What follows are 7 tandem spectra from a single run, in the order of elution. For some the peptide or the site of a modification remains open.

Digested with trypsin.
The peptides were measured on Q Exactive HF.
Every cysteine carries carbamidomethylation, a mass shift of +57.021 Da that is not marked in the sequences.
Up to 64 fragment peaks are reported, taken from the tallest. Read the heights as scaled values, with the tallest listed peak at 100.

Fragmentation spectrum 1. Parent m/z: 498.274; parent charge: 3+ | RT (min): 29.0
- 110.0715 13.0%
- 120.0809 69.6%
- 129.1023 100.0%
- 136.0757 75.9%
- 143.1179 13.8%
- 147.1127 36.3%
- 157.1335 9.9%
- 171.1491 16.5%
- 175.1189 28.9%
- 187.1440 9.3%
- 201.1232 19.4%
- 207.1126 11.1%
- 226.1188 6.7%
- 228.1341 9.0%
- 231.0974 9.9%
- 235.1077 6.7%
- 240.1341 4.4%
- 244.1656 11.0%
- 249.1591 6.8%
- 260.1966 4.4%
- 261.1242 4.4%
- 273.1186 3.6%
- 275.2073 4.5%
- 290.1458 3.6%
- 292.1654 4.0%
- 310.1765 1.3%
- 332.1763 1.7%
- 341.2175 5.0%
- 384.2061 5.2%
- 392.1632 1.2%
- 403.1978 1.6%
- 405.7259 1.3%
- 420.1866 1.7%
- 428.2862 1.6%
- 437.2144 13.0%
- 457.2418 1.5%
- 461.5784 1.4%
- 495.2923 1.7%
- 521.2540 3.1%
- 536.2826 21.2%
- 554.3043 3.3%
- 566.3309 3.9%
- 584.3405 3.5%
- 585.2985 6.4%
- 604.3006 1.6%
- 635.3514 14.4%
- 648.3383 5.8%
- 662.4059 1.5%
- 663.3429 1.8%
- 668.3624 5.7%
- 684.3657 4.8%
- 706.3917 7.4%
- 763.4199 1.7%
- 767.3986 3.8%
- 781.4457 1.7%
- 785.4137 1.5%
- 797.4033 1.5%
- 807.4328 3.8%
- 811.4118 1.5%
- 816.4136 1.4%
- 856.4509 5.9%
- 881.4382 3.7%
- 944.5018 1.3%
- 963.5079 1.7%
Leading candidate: KAQEAGVTAVVFDR as its M+2 isotope - very strong, 99%
Elemental formula: C65H107N19O21
Explained intensity: 32%
Cleavages seen: 9 of 13
Annotation: 120.0809 (immonium F), 175.1189 (y1), 536.2826 (y4), 635.3514 (y5), 437.2144 (y3), 228.1341 (int AGV), 706.3917 (y6), 585.2985 (b6), 856.4509 (b9), 384.2061 (b8-H2O^2), 684.3657 (b7), 767.3986 (b8-H2O), 807.4328 (y7), 290.1458 (y2), 273.1186 (y2-NH3), 420.1866 (y3-NH3), 457.2418 (b4), 785.4137 (b8)

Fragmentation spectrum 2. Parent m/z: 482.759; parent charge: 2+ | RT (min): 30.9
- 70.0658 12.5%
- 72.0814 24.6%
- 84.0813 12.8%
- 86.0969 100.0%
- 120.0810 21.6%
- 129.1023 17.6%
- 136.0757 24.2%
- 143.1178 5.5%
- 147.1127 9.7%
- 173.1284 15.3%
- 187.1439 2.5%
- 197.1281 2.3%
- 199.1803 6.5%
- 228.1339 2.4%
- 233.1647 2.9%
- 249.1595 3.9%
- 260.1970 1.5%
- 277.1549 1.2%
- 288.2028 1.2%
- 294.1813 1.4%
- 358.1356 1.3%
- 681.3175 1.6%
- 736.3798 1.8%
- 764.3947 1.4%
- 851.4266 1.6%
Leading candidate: LNGSAEVFK - very weak, 35% / INEEAFLK as its M+1 isotope - very weak, 30%
Annotation (first sequence): 86.0969 (immonium L/I), 72.0814 (immonium V), 120.0810 (immonium F), 129.1023 (y1-H2O), 84.0813 (immonium K-NH3), 147.1127 (y1), 228.1339 (b2), 851.4266 (y8), 294.1813 (y2), 277.1549 (y2-NH3)

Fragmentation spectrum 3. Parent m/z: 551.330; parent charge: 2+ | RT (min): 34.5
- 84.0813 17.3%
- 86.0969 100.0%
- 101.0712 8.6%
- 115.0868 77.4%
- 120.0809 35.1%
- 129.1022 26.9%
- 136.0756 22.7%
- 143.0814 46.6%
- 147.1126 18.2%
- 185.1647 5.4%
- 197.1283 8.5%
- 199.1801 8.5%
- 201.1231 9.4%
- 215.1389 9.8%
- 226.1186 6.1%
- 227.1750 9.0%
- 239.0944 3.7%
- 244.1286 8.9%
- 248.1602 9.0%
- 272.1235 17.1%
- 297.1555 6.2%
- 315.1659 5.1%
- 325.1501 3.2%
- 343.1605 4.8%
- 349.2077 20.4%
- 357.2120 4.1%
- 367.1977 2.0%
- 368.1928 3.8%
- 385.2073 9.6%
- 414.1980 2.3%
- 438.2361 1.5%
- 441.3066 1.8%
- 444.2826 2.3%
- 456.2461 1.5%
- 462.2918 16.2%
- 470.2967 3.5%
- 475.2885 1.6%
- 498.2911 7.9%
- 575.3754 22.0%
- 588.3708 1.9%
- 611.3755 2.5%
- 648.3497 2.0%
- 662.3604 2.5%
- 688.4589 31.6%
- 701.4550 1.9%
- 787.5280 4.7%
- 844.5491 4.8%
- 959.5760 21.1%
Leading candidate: AAN(+0.98)GVIIITTK - strong, 95%
Elemental formula: C49H88N12O16
Explained intensity: 76%
Cleavages seen: 9 of 10
Annotation: 86.0969 (immonium L/I), 115.0868 (a2), 143.0814 (b2), 688.4589 (y6), 129.1022 (y1-H2O), 575.3754 (y5), 959.5760 (y9), 349.2077 (y3), 147.1126 (y1), 84.0813 (immonium K-NH3), 272.1235 (int N(+0.98)GV), 462.2918 (y4), 215.1389 (int IT), 385.2073 (int N(+0.98)GVI), 248.1602 (y2), 227.1750 (int II), 199.1801 (int II-CO), 197.1283 (int IT-H2O), 343.1605 (int AN(+0.98)GV), 844.5491 (y8), 787.5280 (y7), 444.2826 (y4-H2O), 414.1980 (b5), 441.3066 (int IIIT)

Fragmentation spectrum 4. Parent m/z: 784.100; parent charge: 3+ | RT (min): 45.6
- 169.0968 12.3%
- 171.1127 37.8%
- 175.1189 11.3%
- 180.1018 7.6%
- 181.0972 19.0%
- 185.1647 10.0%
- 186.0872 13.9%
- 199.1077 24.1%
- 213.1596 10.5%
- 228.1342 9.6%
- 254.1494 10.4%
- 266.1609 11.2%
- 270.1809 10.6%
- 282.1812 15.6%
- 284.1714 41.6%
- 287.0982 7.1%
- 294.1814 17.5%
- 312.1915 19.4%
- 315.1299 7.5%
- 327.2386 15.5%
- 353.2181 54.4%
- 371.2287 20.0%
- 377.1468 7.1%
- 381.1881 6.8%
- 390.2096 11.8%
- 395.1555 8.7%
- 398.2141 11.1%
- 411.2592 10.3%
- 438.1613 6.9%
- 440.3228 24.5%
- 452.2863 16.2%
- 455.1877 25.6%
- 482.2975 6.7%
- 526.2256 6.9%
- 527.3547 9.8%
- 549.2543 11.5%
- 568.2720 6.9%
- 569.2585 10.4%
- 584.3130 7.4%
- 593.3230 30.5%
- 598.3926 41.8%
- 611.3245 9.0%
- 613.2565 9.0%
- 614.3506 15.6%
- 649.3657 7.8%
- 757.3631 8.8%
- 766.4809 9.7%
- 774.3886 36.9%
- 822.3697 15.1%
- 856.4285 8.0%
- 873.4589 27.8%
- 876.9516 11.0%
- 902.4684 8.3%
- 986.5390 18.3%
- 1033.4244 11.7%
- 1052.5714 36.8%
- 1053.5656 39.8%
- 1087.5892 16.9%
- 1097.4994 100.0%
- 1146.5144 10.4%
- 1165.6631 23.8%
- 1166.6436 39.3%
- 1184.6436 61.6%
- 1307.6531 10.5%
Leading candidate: KVVISAPAGN(+0.98)DLPTIVYNVNHK - moderate, 80% / KVVISAPAGNDLPTIVYNVNHK as its M+1 isotope - very weak, 10%
Annotation (first sequence): 1184.6436 (y10), 598.3926 (b6), 284.1714 (y2), 1053.5656 (b11), 1166.6436 (b12), 774.3886 (y6), 873.4589 (y7), 440.3228 (b4), 371.2287 (int VISA), 312.1915 (int LPT), 986.5390 (y8), 294.1814 (int LPT-H2O), 1087.5892 (y9), 327.2386 (b3), 266.1609 (y2-H2O), 398.2141 (y3), 876.9516 (y16^2), 569.2585 (int PAGN(+0.98)DL), 411.2592 (int PTIV), 527.3547 (b5), 766.4809 (b8), 611.3245 (y5), 757.3631 (y6-NH3), 856.4285 (y7-NH3), 649.3657 (y11^2), 584.3130 (y10-NH3^2), 381.1881 (y3-NH3)

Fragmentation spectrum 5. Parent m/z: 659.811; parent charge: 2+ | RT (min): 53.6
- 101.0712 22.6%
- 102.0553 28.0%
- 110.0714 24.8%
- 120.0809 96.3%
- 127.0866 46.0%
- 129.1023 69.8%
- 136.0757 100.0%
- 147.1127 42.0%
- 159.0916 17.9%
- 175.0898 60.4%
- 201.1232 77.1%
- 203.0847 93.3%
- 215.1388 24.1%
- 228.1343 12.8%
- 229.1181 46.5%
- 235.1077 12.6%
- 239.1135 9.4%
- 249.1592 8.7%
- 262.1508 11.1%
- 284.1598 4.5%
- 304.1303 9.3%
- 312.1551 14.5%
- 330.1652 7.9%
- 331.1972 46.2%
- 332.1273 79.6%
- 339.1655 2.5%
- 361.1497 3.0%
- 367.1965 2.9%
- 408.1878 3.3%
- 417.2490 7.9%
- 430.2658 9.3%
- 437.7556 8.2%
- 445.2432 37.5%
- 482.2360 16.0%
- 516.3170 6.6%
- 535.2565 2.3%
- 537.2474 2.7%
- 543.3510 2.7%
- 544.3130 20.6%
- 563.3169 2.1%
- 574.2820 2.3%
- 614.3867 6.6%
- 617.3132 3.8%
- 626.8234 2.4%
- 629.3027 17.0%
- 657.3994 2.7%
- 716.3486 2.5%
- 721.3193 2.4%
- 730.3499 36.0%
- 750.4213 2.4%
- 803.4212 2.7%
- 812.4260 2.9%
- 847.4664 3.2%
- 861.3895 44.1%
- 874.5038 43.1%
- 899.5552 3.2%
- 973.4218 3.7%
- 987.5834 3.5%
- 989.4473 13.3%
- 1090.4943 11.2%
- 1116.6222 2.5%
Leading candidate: DLTQMTFGYSR - very strong, 99%
Elemental formula: C57H87N15O19S
Explained intensity: 40%
Cleavages seen: 7 of 10
Peptide ends: one end was not made by the enzyme
Annotation: 136.0757 (immonium Y), 120.0809 (immonium F), 201.1232 (a2), 229.1181 (b2), 861.3895 (y7), 730.3499 (y6), 101.0712 (immonium Q), 629.3027 (y5), 482.2360 (y4), 312.1551 (b3-H2O), 989.4473 (y8), 1090.4943 (y9), 262.1508 (y2), 330.1652 (b3), 408.1878 (y3-NH3)

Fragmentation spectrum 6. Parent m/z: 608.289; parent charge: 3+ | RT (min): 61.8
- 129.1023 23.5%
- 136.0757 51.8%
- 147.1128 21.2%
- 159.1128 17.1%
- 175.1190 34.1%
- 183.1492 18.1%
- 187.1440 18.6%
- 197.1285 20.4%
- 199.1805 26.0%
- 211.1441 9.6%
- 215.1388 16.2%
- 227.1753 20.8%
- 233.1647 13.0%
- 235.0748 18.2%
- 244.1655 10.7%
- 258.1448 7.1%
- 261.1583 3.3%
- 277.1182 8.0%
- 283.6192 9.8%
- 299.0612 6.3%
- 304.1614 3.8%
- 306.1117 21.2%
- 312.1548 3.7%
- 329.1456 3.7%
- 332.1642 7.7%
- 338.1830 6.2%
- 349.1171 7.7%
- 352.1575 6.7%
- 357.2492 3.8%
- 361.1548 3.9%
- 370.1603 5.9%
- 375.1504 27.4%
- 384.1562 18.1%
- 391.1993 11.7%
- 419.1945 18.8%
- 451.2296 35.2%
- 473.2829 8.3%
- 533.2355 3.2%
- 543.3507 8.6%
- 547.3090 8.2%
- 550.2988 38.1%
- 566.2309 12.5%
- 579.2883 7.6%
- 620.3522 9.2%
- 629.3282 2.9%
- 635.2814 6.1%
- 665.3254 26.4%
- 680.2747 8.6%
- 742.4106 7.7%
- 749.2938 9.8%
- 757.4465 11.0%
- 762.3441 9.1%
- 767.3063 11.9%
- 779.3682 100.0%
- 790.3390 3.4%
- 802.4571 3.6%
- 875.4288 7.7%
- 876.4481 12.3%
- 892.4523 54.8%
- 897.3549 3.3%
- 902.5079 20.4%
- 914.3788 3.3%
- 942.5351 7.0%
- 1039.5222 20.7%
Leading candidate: SMSIM(+15.99)NSFINDIFER as its M+3 isotope - strong, 95%
Elemental formula: C78H122N20O26S2
Explained intensity: 18%
Cleavages seen: 9 of 14
Annotation: 451.2296 (y3), 175.1190 (y1), 306.1117 (b3), 419.1945 (b4), 566.2309 (b5), 767.3063 (b7), 391.1993 (a4), 749.2938 (b7-H2O), 680.2747 (b6), 304.1614 (y2), 914.3788 (b8), 897.3549 (b8-NH3)

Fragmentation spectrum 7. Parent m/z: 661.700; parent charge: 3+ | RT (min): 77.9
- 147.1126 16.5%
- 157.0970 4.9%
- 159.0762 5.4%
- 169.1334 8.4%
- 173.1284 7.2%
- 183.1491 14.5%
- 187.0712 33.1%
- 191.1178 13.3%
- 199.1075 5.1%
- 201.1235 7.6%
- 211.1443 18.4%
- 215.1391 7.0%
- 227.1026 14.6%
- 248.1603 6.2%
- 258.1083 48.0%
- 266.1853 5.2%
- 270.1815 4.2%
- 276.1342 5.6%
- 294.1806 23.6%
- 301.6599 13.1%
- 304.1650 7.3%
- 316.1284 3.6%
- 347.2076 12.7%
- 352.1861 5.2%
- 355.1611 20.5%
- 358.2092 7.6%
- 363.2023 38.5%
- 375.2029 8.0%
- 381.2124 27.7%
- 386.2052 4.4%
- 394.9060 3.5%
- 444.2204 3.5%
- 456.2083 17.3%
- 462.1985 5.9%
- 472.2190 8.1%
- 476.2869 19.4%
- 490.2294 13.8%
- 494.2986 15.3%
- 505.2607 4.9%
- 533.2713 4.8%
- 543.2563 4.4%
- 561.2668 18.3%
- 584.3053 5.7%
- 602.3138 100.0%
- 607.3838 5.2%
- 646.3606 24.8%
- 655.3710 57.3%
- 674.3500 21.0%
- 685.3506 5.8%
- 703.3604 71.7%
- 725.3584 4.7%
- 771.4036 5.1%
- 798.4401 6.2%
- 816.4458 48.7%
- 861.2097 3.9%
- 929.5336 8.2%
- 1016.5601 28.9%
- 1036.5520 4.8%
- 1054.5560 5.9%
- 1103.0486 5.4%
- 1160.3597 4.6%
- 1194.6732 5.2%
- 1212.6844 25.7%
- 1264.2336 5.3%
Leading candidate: ADAFGVLPPVSILTPEQTK - very strong, 99%
Elemental formula: C91H147N21O28
Explained intensity: 84%
Cleavages seen: 14 of 18
Peptide ends: one end was not made by the enzyme
Annotation: 602.3138 (y5), 703.3604 (y6), 655.3710 (y12^2), 816.4458 (y7), 258.1083 (b3), 187.0712 (b2), 1016.5601 (y9), 381.2124 (int PPVS), 1212.6844 (y11), 646.3606 (y12-H2O^2), 294.1806 (int PPV), 674.3500 (b7), 355.1611 (int PEQ), 211.1443 (int LP), 561.2668 (b6), 456.2083 (int TPEQ), 147.1126 (y1), 494.2986 (int PPVSI), 227.1026 (int PE), 183.1491 (int LP-CO), 301.6599 (y5^2), 929.5336 (y8), 375.2029 (int AFGV), 358.2092 (y3-H2O), 201.1235 (int SI), 304.1650 (int FGV), 173.1284 (int SI-CO), 215.1391 (int LT), 798.4401 (y7-H2O), 248.1603 (y2), 462.1985 (b5), 1054.5560 (b11), 685.3506 (y6-H2O), 584.3053 (y5-H2O), 276.1342 (int AFG), 159.0762 (a2), 1194.6732 (y11-H2O), 607.3838 (int PPVSIL), 352.1861 (y6^2), 771.4036 (b8), 199.1075 (int TP), 505.2607 (y4), 157.0970 (int GV), 533.2713 (a6), 1036.5520 (b11-H2O), 543.2563 (b6-H2O), 270.1815 (int GVL)